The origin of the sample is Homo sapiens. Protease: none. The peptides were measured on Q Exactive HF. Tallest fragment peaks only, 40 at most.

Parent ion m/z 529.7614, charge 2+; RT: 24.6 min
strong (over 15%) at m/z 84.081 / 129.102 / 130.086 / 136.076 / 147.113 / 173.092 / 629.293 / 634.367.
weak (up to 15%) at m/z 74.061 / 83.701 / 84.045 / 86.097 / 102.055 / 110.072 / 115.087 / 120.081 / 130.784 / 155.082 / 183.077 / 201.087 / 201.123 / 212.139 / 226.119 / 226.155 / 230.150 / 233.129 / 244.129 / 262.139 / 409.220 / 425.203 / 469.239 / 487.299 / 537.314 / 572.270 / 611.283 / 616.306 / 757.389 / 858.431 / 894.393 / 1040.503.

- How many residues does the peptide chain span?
  The peptide has 9 residues.

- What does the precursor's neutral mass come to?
  Mass (neutral) 1057.508 Da, computed as (m/z − 1.00728) × 2.

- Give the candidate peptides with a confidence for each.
  #1 EATKGFYDK, probability 0.99

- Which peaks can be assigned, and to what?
  147.113 -> y1, 262.139 -> y2, 425.203 -> y3, 572.270 -> y4, 629.293 -> y5, 757.389 -> y6, 858.431 -> y7, 201.087 -> b2, 244.129 -> b5++, 129.102 -> y1-H2O, 130.086 -> y1-NH3, 611.283 -> y5-H2O, 183.077 -> b2-H2O, 469.239 -> b5-H2O, 616.306 -> b6-H2O, 894.393 -> b8-H2O, 102.055 -> a1, 173.092 -> a2, 74.061 -> immonium T, 84.045 -> immonium E-H2O, 84.081 -> immonium K-NH3, 120.081 -> immonium F, 136.076 -> immonium Y